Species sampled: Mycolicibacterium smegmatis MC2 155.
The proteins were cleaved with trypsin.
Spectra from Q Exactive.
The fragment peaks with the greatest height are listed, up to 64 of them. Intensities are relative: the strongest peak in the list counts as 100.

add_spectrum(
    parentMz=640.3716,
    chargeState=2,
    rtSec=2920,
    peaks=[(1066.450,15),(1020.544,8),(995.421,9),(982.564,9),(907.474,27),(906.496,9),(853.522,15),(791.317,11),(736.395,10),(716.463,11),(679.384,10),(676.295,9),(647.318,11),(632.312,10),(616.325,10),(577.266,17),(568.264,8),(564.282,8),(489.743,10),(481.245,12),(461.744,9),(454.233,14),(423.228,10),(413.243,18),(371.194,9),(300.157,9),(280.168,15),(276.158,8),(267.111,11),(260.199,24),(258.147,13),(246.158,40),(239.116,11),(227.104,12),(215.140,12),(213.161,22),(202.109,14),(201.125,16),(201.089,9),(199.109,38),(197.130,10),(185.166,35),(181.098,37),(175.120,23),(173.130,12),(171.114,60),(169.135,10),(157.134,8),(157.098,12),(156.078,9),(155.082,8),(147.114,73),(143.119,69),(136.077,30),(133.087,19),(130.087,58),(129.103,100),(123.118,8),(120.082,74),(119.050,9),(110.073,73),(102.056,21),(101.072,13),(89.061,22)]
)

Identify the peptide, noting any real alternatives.
PTVEHTIEILK
Certainty: 0.99

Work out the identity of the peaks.
imm(E) (102.056), imm(H) (110.073), y(1)-H2O (129.103), y(1)-NH3 (130.087), y(1) (147.114), a(2) (171.114), b(2)-H2O (181.098), b(2) (199.109), y(2) (260.199), b(3)-H2O (280.168), b(8)(2+) (454.233), internal-EHTI (481.245), b(5) (564.282), b(6)-H2O (647.318), y(6) (716.463), y(7) (853.522), y(8) (982.564), b(9) (1020.544)

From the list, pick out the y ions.
y1, y2, y6, y7 and y8.

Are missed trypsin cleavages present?
Count: 0.

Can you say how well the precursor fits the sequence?
The theoretical m/z is 640.3665, which gives an error of +8.0 ppm.